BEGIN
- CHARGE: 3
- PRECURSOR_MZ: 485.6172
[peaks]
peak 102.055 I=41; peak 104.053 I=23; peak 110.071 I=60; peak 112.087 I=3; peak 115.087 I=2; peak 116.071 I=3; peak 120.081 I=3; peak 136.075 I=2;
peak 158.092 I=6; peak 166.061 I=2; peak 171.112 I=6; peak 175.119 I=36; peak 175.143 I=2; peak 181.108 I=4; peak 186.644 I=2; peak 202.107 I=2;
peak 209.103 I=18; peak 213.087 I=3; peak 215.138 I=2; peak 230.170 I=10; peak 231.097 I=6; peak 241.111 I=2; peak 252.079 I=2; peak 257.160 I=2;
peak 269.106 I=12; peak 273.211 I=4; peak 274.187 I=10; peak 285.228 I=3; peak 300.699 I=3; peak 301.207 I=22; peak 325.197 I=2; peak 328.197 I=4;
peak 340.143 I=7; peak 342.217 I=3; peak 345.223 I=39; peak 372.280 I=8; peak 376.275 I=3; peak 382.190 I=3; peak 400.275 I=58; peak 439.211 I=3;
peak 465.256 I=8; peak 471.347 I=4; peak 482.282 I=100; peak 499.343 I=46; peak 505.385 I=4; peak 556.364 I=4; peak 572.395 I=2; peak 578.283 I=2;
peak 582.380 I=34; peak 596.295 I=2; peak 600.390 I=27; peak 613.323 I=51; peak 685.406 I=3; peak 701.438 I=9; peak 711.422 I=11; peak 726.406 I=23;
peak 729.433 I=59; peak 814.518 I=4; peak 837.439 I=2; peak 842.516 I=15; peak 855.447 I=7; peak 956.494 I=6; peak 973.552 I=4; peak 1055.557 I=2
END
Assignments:
Imm-E 102.055
Imm-M 104.053
Imm-H 110.071
Imm-R-NH3 112.087
y1-NH3 158.092
int(AV) 171.112
y1 175.119
int(HA-CO) 181.108
int(HA) 209.103
int(TE-H2O) 213.087
whole tag 230.170
int(TE) 231.097
int(MH-CO) 241.111
y2-NH3 257.160
int(MH) 269.106
a1 273.211
y2 274.187
b1 301.207
y3-NH3 328.197
int(MHA) 340.143
y3 345.223
a2 372.280
int(LMH) 382.190
b2 400.275
int(MHAV) 439.211
y4-NH3 465.256
a3 471.347
y4 482.282
b3 499.343
a4 572.395
b4-H2O 582.380
y5-NH3 596.295
b4 600.390
y5 613.323
a5 701.438
b5-H2O 711.422
y6 726.406
b5 729.433
a6 814.518
y7-H2O 837.439
b6 842.516
y7 855.447
y8 956.494
b7 973.552
y9 1055.557
Leading candidate: [TMT6plex]-AVVTELMHAVR
Confidence: 0.99
Could also be: n/a
Chemical formula: C61[13C]4H112N17[15N]O17S
Matched intensity: 94%
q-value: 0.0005
Source protein: Protein unc-79 homolog (NEMVEDRAFT_v1g217995, A7SV85)
Location: 1841-1851
Protein's organism: Nematostella vectensis
Observed mass: 1453.830 Da

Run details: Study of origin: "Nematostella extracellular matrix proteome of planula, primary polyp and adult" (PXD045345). The sample analysed here came from Nematostella vectensis. Sample conditions: material: decellularized mesoglea (extracellular matrix). The digest was prepared with trypsin. Instrument of acquisition: Q Exactive.